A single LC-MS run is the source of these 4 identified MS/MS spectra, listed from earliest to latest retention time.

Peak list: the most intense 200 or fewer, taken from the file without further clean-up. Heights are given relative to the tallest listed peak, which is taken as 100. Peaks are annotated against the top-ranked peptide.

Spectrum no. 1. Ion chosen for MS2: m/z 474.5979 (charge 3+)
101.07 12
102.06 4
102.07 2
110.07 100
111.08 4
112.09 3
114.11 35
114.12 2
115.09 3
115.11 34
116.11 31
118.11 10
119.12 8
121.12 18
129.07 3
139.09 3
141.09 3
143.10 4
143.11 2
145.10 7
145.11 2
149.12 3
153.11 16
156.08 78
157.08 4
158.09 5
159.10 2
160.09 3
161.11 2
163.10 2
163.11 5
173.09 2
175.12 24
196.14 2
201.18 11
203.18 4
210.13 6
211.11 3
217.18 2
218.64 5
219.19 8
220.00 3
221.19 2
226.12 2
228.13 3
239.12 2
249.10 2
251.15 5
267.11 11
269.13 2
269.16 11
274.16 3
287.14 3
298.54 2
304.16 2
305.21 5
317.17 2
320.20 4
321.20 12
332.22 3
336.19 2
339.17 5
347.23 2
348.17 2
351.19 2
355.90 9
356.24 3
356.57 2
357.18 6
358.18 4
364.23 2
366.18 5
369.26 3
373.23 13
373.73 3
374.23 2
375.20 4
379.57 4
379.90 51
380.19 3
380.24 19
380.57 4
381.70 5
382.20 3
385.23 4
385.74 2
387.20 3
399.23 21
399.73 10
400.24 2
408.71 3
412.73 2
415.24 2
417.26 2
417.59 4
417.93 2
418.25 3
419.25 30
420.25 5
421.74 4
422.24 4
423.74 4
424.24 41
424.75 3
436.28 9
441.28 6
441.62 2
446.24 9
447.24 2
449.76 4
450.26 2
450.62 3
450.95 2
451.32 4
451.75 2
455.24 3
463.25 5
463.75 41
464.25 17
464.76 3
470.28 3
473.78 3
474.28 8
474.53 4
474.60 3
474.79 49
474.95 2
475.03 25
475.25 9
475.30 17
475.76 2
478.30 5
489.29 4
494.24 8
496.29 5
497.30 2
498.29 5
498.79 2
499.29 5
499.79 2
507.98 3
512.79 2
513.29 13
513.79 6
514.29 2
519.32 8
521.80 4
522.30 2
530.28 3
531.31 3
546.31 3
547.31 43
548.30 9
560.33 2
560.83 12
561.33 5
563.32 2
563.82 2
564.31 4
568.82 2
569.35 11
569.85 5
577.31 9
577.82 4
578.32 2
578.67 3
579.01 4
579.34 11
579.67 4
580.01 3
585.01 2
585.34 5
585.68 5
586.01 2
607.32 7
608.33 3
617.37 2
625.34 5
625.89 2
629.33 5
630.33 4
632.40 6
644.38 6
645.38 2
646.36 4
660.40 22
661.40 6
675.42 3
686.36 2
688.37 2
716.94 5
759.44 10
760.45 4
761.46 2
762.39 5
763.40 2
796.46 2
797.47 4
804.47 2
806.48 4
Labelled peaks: 156.08 = y1 +H, 269.16 = y2 +I, 496.29 = y4 +VQ, 625.34 = y5 +E, 762.39 = y6 +H, 381.70 = y6 2+, 419.25 = b1 +[+304.2054]-N, 547.31 = b2 +Q, 660.40 = b3 +I, 797.47 = b4 +H, 399.23 = b4 2+, 463.75 = b5 2+ +E, 513.29 = b6 2+ +V, 577.31 = b7 2+ +Q, 251.15 = y2-H2O, 380.19 = y3-NH3, 607.32 = y5-H2O, 304.16 = y5-H2O 2+, 530.28 = b2-NH3, 455.24 = b5-NH3 2+, 519.32 = a2, 632.40 = a3, 228.13 = int. VQ, 239.12 = int. HE-CO, 249.10 = int. HE-H2O, 267.11 = int. HE, 339.17 = int. EVQ-H2O, 348.17 = int. HEV-H2O, 357.18 = int. EVQ, 366.18 = int. HEV, 494.24 = int. HEVQ, 101.07 = Imm-Q, 102.06 = Imm-E, 110.07 = Imm-H, 305.21 = cleaved tag, 114.11 = reporter, 114.12 = reporter, 115.11 = reporter, 116.11 = reporter, 118.11 = reporter, 119.12 = reporter, 121.12 = reporter, 102.07 = Imm-Q M+1, 111.08 = Imm-H M+1, 157.08 = y1 M+1, 382.20 = y6 2+ M+1, 399.73 = b4 2+ M+1, 400.24 = b4 2+ M+2, 420.25 = b1 M+1, 464.25 = b5 2+ M+1, 464.76 = b5 2+ M+2, 497.30 = y4 M+1, 513.79 = b6 2+ M+1, 608.33 = y5-H2O M+1, 661.40 = b3 M+1
Candidates, best first:
1) [+304.2054]-NQIHEVQIH (99%)
Modified residues: an iTRAQ 8-plex tag on the N-terminus; From protein: Putative myosin heavy chain, non-muscle-like (C7M84_023302, A0A3R7MQU7)

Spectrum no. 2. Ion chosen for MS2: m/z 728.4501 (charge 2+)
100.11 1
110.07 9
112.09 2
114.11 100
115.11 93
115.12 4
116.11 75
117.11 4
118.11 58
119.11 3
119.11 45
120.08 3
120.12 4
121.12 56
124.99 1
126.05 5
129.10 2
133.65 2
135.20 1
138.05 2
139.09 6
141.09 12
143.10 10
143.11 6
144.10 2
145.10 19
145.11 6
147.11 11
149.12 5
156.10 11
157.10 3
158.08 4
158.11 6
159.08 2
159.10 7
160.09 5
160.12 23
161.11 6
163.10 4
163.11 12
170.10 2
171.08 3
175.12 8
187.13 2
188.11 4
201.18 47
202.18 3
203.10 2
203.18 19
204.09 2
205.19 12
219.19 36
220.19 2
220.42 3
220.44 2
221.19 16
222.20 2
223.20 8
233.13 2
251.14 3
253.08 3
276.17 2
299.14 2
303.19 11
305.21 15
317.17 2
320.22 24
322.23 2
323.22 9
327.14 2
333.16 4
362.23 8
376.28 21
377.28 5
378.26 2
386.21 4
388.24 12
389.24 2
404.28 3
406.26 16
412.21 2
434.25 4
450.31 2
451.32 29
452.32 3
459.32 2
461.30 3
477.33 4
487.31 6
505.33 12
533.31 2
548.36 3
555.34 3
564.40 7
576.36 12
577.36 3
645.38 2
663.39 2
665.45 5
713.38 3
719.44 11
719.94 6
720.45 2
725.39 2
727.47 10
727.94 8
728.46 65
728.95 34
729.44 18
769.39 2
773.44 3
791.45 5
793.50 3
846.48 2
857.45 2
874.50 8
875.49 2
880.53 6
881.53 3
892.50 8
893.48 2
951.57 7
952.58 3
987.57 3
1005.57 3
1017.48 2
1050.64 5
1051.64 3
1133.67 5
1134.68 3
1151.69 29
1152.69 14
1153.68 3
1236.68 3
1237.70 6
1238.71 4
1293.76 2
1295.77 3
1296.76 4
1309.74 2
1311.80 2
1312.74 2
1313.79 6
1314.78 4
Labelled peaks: 451.32 = y1 +K[+304.2054], 564.40 = y2 +I, 665.45 = y3 +T, 793.50 = y4 +Q, 880.53 = y5 +S, 951.57 = y6 +A, 1050.64 = y7 +V, 406.26 = b1 +[+304.2054]-T, 505.33 = b2 +V, 576.36 = b3 +A, 663.39 = b4 +S, 791.45 = b5 +Q, 892.50 = b6 +T, 1005.57 = b7 +I, 487.31 = b2-H2O, 645.38 = b4-H2O, 773.44 = b5-H2O, 874.50 = b6-H2O, 987.57 = b7-H2O, 477.33 = a2, 548.36 = a3, 719.44 = p-H2O 2+, 305.21 = cleaved tag, 114.11 = reporter, 115.11 = reporter, 115.12 = reporter, 116.11 = reporter, 117.11 = reporter, 118.11 = reporter, 119.11 = reporter, 119.11 = reporter, 120.12 = reporter, 121.12 = reporter, 452.32 = y1 M+1, 577.36 = b3 M+1, 719.94 = p-H2O 2+ M+1, 720.45 = p-H2O 2+ M+2, 881.53 = y5 M+1, 1051.64 = y7 M+1
Candidates, best first:
1) [+304.2054]-TVASQTIK[+304.2054] (99%)
Modified residues: an iTRAQ 8-plex tag on the N-terminus and an iTRAQ 8-plex tag on K8; From protein: Basement membrane-specific heparan sulfate proteoglycan core protein (C7M84_024880, A0A3R7MHL2)

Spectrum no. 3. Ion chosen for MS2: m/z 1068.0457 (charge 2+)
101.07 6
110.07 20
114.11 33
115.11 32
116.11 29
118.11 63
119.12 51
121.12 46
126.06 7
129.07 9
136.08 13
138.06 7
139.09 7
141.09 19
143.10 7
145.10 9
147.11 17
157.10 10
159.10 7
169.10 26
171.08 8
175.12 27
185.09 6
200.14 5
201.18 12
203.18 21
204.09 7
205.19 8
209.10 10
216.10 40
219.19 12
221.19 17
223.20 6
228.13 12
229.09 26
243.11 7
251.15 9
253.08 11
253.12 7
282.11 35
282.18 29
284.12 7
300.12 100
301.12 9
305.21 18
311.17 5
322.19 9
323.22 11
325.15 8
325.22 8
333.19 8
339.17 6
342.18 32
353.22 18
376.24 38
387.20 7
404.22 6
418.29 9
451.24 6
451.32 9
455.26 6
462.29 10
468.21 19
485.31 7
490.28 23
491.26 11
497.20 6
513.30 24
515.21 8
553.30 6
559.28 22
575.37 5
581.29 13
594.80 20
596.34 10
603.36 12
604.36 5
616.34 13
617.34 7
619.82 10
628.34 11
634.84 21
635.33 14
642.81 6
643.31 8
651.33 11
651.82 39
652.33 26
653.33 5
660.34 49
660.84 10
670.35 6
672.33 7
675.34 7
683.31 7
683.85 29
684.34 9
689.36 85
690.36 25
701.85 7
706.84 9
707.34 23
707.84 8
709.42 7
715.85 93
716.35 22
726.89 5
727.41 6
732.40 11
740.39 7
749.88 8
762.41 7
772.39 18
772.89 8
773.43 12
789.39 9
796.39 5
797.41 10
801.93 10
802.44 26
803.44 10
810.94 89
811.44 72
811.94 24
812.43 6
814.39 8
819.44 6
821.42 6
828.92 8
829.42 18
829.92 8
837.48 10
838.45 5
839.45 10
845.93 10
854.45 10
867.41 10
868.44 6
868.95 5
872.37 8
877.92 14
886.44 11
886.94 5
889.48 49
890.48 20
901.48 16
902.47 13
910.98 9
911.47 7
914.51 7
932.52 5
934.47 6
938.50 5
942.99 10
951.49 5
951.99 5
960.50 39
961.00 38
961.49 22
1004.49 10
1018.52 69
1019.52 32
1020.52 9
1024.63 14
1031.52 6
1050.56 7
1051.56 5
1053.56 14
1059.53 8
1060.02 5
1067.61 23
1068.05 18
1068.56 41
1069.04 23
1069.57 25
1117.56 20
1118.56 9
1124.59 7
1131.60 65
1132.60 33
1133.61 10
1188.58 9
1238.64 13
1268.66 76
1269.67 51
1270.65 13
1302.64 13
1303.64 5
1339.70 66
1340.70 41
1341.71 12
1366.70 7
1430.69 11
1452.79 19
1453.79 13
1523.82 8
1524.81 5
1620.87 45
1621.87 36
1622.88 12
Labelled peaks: 175.12 = y1 +R, 333.19 = y3 +GT, 404.22 = y4 +A, 491.26 = y5 +S, 689.36 = y7 +PT, 802.44 = y8 +L, 889.48 = y9 +S, 1018.52 = y10 +E, 1131.60 = y11 +L, 1268.66 = y12 +H, 634.84 = y12 2+, 1339.70 = y13 +A, 670.35 = y13 2+, 1452.79 = y14 +L, 726.89 = y14 2+, 1523.82 = y15 +A, 762.41 = y15 2+, 1620.87 = y16 +P, 810.94 = y16 2+, 960.50 = y19 2+ +PSD, 216.10 = b2 +TN, 515.21 = b5 +PSD, 683.31 = b7 +PA, 796.39 = b8 +L, 867.41 = b9 +A, 1004.49 = b10 +H, 1117.56 = b11 +L, 559.28 = b11 2+, 772.39 = b15 2+, 387.20 = y4-NH3, 672.33 = y7-NH3, 801.93 = y16-H2O 2+, 951.49 = y19-H2O 2+, 497.20 = b5-H2O, 814.39 = b16-NH3 2+, 1059.53 = p-NH3 2+, 1068.05 = p 2+, 101.07 = int. AG-CO, 129.07 = int. AG, 157.10 = int. PS-CO, 169.10 = int. PA, 185.09 = int. PS, 209.10 = int. AH, 251.15 = int. HL, 282.11 = int. PSD-H2O, 282.18 = int. PAL, 284.12 = int. DPA, 300.12 = int. PSD, 322.19 = int. LAH, 353.22 = int. PALA, 468.21 = int. PSDPA, 490.28 = int. PALAH, 581.29 = int. PSDPAL, 603.36 = int. PALAHL, 110.07 = Imm-H, 114.11 = reporter, 115.11 = reporter, 116.11 = reporter, 118.11 = reporter, 119.12 = reporter, 121.12 = reporter, 301.12 = int. PSD M+1, 604.36 = int. PALAHL M+1, 635.33 = y12 2+ M+1, 690.36 = y7 M+1, 772.89 = b15 2+ M+1, 811.44 = y16 2+ M+1, 811.94 = y16 2+ M+2, 890.48 = y9 M+1, 951.99 = y19-H2O 2+ M+1, 961.00 = y19 2+ M+1, 961.49 = y19 2+ M+2, 1019.52 = y10 M+1, 1020.52 = y10 M+2, 1060.02 = p-NH3 2+ M+1, 1118.56 = b11 M+1, 1132.60 = y11 M+1, 1133.61 = y11 M+2, 1269.67 = y12 M+1, 1340.70 = y13 M+1, 1341.71 = y13 M+2, 1453.79 = y14 M+1, 1621.87 = y16 M+1, 1622.88 = y16 M+2
Candidates, best first:
1) TNPSDPALAHLESLPTSAGTR (99%)
Modified residues: none; From protein: Lamin-B receptor of TUDOR domain-containing protein (C7M84_001898, A0A3R7QHT8)

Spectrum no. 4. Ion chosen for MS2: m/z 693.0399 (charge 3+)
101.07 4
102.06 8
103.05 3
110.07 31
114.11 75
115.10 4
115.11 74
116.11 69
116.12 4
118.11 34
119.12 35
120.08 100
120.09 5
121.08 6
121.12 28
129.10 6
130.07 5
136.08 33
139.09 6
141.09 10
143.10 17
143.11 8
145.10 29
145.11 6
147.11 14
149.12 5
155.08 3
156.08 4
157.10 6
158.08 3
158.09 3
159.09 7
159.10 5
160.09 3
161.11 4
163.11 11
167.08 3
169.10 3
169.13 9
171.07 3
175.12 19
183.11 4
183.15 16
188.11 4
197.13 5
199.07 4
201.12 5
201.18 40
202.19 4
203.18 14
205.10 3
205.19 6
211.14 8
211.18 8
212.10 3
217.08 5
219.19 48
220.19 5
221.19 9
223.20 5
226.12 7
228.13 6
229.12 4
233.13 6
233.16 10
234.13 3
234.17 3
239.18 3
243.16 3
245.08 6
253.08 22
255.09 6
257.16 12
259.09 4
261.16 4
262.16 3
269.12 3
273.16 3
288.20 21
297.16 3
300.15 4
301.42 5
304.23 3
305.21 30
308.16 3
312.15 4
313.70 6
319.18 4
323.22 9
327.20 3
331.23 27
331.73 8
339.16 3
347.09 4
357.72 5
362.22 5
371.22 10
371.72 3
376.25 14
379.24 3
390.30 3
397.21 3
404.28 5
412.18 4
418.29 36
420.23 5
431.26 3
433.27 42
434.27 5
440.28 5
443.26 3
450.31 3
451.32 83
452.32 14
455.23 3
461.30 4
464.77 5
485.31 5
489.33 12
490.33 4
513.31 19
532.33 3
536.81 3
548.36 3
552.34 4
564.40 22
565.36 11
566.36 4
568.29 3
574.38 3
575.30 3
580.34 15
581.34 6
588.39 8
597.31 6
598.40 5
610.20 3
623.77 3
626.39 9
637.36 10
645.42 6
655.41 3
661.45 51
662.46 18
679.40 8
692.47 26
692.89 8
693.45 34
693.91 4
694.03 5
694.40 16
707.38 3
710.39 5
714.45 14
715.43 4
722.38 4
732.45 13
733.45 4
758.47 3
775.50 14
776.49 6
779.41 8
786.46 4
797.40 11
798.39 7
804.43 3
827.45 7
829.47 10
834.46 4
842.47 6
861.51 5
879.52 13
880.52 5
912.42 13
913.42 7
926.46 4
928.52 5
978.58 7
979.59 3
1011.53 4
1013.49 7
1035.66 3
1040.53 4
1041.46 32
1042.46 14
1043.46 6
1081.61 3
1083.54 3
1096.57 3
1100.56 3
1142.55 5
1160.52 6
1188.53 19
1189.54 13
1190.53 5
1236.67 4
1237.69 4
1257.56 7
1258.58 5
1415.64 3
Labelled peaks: 451.32 = y1 +K[+304.2054], 564.40 = y2 +L, 661.45 = y3 +P, 331.23 = y3 2+, 775.50 = y4 +N, 1035.66 = y6 +FL, 433.27 = b1 +[+304.2054]-Q, 580.34 = b2 +F, 637.36 = b3 +G, 797.40 = b4 +C[+57.0215], 912.42 = b5 +N[+0.9840], 1041.46 = b6 +E, 1188.53 = b7 +F, 1415.64 = b9 +LN, 758.47 = y4-NH3, 552.34 = a2, 101.07 = Imm-Q, 102.06 = Imm-E, 114.11 = reporter, 115.11 = reporter, 116.11 = reporter, 116.12 = reporter, 118.11 = reporter, 119.12 = reporter, 121.12 = reporter, 331.73 = y3 2+ M+1, 452.32 = y1 M+1, 662.46 = y3 M+1, 798.39 = b4 M+1, 913.42 = b5 M+1, 1042.46 = b6 M+1, 1043.46 = b6 M+2, 1189.54 = b7 M+1, 1190.53 = b7 M+2
Candidates, best first:
1) [+304.2054]-QFGC[+57.0215]N[+0.9840]EFLNPLK[+304.2054] via the M+1 peak (90%)
Modified residues: an iTRAQ 8-plex tag on the N-terminus, carbamidomethylation on C4, deamidation on N5 and an iTRAQ 8-plex tag on K12; From protein: S-(hydroxymethyl)glutathione dehydrogenase (C7M84_023832, A0A423U2Q9)

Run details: Organism(s): Penaeus vannamei. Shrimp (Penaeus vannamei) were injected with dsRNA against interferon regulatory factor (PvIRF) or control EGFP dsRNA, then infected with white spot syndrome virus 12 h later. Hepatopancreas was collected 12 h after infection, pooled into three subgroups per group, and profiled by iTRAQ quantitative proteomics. Experimental condition: material: hepatopancreas; treatment: white spot syndrome virus infection; time: 12 h post infection. Proteins were subjected to digestion with trypsin. Instrument used: Q Exactive HF.